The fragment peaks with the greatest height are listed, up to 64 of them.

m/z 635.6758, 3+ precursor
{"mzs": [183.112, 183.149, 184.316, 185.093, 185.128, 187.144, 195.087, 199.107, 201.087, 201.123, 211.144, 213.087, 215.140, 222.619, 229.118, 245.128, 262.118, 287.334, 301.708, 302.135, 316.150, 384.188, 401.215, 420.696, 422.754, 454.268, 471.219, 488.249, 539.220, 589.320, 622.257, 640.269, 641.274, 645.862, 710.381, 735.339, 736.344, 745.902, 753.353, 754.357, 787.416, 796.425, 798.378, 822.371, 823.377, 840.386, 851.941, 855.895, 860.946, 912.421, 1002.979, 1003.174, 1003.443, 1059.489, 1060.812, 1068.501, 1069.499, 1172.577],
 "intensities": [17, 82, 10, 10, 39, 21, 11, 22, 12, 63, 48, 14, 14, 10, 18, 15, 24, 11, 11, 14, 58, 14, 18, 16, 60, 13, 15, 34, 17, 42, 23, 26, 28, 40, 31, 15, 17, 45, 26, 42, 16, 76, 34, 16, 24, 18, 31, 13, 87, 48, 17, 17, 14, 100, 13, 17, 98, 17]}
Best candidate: ALETAEIFADTLGIERR, probability 90%
Theoretical neutral mass: 1904.0003 Da
Intensity explained: 28%
Cleavages seen: 7 of 16
Protein: Phosphohistidine phosphatase SixA (sixA, Q8KG77)
Position in protein: 59-75
Taxon: Chlorobaculum tepidum
Stretches of unproven order: A1-L2, F8-D10, T11-R17
Fragment annotation:
185.128: b2
302.135: int ETA
422.754: y7 2+
589.320: y10 2+
645.862: y11 2+
710.381: y12 2+
745.902: y13 2+
787.416: y14-H2O 2+
796.425: y14 2+
851.941: y15-H2O 2+
860.946: y15 2+

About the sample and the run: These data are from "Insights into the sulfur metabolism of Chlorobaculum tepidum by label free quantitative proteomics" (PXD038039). The sample derives from Chlorobaculum tepidum TLS. Sample conditions: material: whole cell lysate; time: 40 hours post incubation. Protease: trypsin. MS2 fragmentation method: HCD.